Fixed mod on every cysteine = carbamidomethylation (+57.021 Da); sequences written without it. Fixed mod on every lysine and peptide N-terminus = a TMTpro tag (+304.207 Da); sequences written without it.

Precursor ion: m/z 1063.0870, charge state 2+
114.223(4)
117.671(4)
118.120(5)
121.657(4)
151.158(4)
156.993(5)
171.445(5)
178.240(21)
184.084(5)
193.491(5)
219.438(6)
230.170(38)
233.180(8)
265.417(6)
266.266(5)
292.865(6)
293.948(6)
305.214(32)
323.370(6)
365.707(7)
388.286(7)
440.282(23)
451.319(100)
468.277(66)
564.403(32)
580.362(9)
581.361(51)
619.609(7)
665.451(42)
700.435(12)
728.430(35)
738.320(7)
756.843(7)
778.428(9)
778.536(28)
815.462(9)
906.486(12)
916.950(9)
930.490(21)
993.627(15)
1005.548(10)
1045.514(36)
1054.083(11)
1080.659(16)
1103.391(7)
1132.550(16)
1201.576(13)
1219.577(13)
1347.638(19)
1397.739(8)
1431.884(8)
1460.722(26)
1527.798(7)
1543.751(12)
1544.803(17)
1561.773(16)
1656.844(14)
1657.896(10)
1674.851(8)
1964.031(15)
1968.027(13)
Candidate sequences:
  YIFSDDSSQLTIK (99%)
Chemical formula: C84[13C]14H155N17[15N]4O30 | Calculated mass: 2124.1600 Da | Precursor error: -0.3 ppm | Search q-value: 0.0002 | Species: Homo sapiens
What each peak is: {"y1": 451.319, "b1": 468.277, "b2": 581.361, "y3": 665.451, "b6": 1045.514, "b3": 728.430, "tag ion": 305.214, "y2": 564.403, "y4": 778.536, "b10": 1460.722, "a1": 440.282, "b5": 930.490, "b9": 1347.638, "y11": 1544.803, "b7": 1132.550, "b11": 1561.773, "y7": 1080.659, "y6": 993.627, "b12-H2O": 1656.844, "b8-H2O": 1201.576, "b8": 1219.577, "a3": 700.435, "b11-H2O": 1543.751, "parent-H2O++": 1054.083, "y12": 1657.896, "b4": 815.462, "y10": 1397.739, "b12": 1674.851, "y11-NH3": 1527.798}

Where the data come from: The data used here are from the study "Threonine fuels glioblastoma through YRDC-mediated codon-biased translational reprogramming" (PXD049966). The biological source of the sample is Homo sapiens. Recorded for this sample: strain: GSC456; material: glioblastoma stem cells; health: glioblastoma; fraction: 04. The digestion used trypsin. The measurements used Orbitrap Fusion Lumos as the mass spectrometer and HCD for fragmentation.